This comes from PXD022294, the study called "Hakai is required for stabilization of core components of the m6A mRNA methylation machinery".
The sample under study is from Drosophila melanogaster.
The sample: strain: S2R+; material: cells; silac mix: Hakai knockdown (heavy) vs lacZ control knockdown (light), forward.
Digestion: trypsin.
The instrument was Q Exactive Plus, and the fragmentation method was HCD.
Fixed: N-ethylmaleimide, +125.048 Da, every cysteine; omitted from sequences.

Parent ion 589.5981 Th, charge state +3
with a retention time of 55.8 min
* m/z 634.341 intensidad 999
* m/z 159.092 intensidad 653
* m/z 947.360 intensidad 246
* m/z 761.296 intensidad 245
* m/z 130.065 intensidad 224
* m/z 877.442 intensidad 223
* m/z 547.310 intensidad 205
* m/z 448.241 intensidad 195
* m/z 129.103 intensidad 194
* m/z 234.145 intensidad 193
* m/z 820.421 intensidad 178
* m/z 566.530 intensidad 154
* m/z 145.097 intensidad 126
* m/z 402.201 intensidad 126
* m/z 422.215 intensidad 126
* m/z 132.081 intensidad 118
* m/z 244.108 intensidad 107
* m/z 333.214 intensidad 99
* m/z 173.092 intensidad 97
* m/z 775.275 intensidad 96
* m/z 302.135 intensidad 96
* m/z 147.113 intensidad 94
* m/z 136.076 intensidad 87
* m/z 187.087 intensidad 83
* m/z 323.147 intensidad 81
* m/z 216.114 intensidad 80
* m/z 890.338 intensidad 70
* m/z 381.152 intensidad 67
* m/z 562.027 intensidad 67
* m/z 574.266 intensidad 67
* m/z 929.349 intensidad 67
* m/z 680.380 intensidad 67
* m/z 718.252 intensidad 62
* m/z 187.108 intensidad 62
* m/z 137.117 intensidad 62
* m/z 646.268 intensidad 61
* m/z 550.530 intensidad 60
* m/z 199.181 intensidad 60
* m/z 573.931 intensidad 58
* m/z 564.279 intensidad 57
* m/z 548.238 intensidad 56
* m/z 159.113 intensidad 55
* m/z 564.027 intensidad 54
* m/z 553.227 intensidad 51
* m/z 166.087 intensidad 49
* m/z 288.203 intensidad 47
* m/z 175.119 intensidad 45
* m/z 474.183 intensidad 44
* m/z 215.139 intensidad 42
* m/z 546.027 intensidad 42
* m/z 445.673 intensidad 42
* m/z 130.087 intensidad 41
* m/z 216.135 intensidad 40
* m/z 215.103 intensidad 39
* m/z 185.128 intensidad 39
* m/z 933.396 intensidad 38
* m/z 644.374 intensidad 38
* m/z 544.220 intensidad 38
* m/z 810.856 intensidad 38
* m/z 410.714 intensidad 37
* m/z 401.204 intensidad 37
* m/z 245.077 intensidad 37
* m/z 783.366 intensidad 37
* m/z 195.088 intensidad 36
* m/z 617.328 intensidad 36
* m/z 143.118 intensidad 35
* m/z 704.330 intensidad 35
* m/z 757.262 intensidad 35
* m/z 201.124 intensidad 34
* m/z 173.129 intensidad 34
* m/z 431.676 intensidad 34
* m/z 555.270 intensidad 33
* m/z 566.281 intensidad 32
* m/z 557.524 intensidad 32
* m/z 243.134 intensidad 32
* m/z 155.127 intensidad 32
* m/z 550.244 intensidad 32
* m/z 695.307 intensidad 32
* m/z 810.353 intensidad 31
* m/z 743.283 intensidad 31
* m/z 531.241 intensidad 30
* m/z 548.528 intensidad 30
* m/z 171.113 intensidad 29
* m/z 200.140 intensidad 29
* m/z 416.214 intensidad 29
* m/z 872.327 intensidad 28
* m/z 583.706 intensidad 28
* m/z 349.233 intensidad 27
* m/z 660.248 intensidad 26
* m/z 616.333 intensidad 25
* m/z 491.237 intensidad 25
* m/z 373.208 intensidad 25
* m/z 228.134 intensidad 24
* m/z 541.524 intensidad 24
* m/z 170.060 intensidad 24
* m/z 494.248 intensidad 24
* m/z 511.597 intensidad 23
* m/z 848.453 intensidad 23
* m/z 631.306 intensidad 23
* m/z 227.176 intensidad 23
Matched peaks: y1-H2O at 129.10; y1-NH3 at 130.09; a2 at 145.10; y1 at 147.11; immonium W at 159.09; int. SV-CO at 159.11; b2 at 173.09; int. SV at 187.11; int. AK at 200.14; int. VD at 215.10; y4-NH3++ at 216.11; y2-H2O at 216.14; y2 at 234.15; int. GW at 244.11; int. DE at 245.08; int. SVD at 302.14; y3 at 333.21; b7++ at 381.15; int. SVDV at 401.20; y7-NH3++ at 402.20; y7++ at 410.71; b4 at 416.21; b8++ at 445.67; y4 at 448.24; b9++ at 474.18; b5 at 531.24; y5 at 547.31; y6-H2O at 616.33; y6 at 634.34; b6 at 646.27; b7-H2O at 743.28; b7 at 761.30; y7 at 820.42; b8-H2O at 872.33; y8 at 877.44; b8 at 890.34; b9-H2O at 929.35; b9 at 947.36
What it could be:
- TAKDDDDEGWSVDVSK 0.99
PTMs: none
Bond coverage: 13 of 15
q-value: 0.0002
Taxon: Drosophila melanogaster
Neutral mass: 1765.772 Da
Order taken from the database: T1-A2, K3-D4